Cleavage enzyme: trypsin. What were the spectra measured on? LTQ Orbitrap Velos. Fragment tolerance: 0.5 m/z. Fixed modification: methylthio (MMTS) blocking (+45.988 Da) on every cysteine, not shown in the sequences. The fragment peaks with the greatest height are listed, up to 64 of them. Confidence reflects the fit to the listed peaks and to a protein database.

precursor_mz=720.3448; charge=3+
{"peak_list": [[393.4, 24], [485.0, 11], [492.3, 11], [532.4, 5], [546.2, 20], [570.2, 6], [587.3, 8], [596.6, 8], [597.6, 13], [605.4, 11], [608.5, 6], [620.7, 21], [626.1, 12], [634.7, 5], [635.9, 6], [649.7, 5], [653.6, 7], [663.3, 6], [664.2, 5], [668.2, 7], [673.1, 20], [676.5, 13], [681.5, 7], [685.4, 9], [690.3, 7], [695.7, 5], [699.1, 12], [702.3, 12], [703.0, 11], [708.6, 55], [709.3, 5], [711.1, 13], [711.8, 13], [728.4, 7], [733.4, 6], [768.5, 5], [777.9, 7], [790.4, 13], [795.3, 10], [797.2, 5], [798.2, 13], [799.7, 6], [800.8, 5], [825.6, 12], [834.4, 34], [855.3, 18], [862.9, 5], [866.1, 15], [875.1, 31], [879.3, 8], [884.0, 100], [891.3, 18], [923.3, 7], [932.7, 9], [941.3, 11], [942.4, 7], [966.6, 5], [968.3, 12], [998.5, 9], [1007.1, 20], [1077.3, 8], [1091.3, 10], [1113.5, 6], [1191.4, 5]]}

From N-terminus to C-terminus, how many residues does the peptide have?
The peptide is 21 residues long.

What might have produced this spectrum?
  HATGGSTWGINGETGQLVDMK	99%

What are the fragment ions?
485.0 b10²⁺ | 492.3 y4 | 570.2 b12²⁺ | 587.3 y5-H2O or y11-H2O²⁺ | 596.6 y11²⁺ | 605.4 y5 | 634.7 b13²⁺ | 676.5 b14-H2O²⁺ | 681.5 y13²⁺ | 685.4 b14²⁺ | 733.4 y6 | 777.9 b16²⁺ | 790.4 y7 | 798.2 b8 | 834.4 b17²⁺ | 855.3 b9 | 875.1 b18-H2O²⁺ | 884.0 b18²⁺ | 891.3 y8 | 941.3 b19²⁺ | 968.3 b10 | 1007.1 b20²⁺ | 1077.3 y10 | 1191.4 y11

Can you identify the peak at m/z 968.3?
m/z 968.3: b10, the first 10 residues (HATGGSTWGI), charge 1+.

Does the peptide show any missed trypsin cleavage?
No, none.

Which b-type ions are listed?
b8, b9, b10, b12, b13, b14, b16, b17, b18, b19 and b20.

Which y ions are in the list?
y4, y5, y6, y7, y8, y10, y11 and y13.